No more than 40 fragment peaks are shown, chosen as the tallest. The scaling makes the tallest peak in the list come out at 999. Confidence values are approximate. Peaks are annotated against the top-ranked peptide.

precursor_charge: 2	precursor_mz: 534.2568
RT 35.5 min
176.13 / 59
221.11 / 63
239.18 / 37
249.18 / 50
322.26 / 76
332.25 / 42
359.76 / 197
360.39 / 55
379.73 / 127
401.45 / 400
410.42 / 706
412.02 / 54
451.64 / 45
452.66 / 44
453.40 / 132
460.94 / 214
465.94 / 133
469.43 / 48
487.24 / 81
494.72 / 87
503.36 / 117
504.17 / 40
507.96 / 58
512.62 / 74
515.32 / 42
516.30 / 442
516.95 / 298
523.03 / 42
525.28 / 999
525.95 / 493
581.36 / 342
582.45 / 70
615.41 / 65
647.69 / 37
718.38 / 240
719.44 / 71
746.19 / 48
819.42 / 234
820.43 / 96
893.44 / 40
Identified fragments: 453.40 = y3 | 581.36 = y4 | 718.38 = y5 | 359.76 = y5++ | 819.42 = y6 | 410.42 = y6++ | 460.94 = y7++ | 249.18 = b2 | 487.24 = b4 | 615.41 = b5 | 893.44 = b7 | 401.45 = y6-H2O++ | 332.25 = b3-H2O | 469.43 = b4-H2O | 221.11 = a2 | 525.28 = p-H2O++ | 582.45 = y4 iso1 | 719.44 = y5 iso1 | 820.43 = y6 iso1
Peptide call: FTTHQMFR [firm]
Molecular formula: C48H70N14O12S
Calculated monoisotopic mass: 1066.5018 Da
Intensity explained: 63%
Bonds covered: 6 of 7
From protein: Uncharacterized protein (CGI_10005411, K1R4R5)
Residues: 85-92
Species: Magallana gigas
Order taken from the database: M6-F7

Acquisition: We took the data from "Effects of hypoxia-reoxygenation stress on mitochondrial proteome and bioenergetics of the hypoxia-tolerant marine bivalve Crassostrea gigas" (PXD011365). The biological material was derived from Magallana gigas. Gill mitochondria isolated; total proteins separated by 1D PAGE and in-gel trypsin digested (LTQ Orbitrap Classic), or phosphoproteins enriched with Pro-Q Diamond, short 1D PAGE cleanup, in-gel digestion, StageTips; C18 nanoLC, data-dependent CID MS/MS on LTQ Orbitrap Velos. Conditions of this sample: material: gill mitochondria. Proteolytic enzyme: trypsin. Peptides were fragmented with CID. The fragment scans are low resolution (about ±0.5 m/z).